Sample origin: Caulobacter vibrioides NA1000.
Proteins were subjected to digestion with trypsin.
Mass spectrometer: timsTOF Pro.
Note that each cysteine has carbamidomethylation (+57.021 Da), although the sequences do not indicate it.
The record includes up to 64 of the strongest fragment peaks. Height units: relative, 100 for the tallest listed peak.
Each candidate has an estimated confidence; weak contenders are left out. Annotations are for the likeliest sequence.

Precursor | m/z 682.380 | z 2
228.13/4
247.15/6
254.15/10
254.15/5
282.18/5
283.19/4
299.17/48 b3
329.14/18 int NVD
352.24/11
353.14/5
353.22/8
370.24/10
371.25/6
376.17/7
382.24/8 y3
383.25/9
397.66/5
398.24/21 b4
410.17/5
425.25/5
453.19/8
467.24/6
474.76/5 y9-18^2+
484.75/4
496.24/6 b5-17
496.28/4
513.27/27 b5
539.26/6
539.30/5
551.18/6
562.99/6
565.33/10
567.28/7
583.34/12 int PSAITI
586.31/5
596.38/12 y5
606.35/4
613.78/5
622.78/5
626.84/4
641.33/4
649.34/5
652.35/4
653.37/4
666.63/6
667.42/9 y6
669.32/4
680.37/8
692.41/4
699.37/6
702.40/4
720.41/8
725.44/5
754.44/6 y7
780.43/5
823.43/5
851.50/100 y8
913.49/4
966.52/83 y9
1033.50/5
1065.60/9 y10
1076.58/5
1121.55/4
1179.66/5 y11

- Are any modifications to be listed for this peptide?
  No, there is none to report.

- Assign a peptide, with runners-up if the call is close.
  ALNVDPSAITIHL (prob. 99%)

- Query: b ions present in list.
  b3, b4 and b5.